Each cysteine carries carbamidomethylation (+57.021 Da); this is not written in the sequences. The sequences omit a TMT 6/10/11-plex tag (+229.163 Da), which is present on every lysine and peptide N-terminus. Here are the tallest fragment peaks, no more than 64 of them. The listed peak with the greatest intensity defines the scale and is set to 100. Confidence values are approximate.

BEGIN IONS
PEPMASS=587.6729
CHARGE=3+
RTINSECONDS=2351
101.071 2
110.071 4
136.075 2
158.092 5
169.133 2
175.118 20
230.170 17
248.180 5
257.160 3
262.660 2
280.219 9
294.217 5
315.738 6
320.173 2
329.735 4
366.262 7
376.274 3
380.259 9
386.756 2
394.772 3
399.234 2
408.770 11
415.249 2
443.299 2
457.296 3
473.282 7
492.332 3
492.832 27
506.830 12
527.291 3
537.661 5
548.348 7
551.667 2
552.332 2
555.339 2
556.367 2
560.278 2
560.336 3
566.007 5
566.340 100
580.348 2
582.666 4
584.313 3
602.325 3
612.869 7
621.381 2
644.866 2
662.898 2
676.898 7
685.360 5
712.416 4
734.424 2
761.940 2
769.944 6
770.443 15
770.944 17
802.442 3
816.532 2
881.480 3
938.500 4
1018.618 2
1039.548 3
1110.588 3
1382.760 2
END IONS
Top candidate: KATGPVM[Oxidation]EQAVR
ID confidence: near certain
Monoisotopic mass: 1760.0020 Da; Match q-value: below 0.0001; From protein: Probable ATP-dependent RNA helicase DDX56 (Ddx56, Q9D0R4); Taxon: Mus musculus; Neutral mass: 1759.997 Da; Order not fixed by the main ion series: Q9-V11
Peak identities:
imm Q: 101.071
y(1)-NH3: 158.092
y(1): 175.118
cleaved tag: 230.170
y(2)-NH3: 257.160
b(1)++: 294.217
b(2)++: 329.735
b(3)++: 380.259
b(4)++: 408.770
b(5)++: 457.296
y(4): 473.282
b(6)++: 506.830
precursor-CH4SO+++: 566.340
b(7)++: 580.348
y(5)-H2O: 584.313
y(5): 602.325
b(8)++: 644.866
y(6)-CH4SO: 685.360
b(4): 816.532
y(8)-CH4SO: 881.480
y(9)-CH4SO: 938.500
y(10)-CH4SO: 1039.548
y(11)-CH4SO: 1110.588

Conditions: The origin of the sample is Mus musculus. Sample details: material: CD4+ T cell blasts; extract: streptavidin affinity purification; mixed: p110δ-AviTag vs control pull-down, unstimulated vs TCR-stimulated. The protein sample was treated with trypsin for digestion. The mass spectrometer used was Q Exactive Plus, with HCD as the fragmentation method.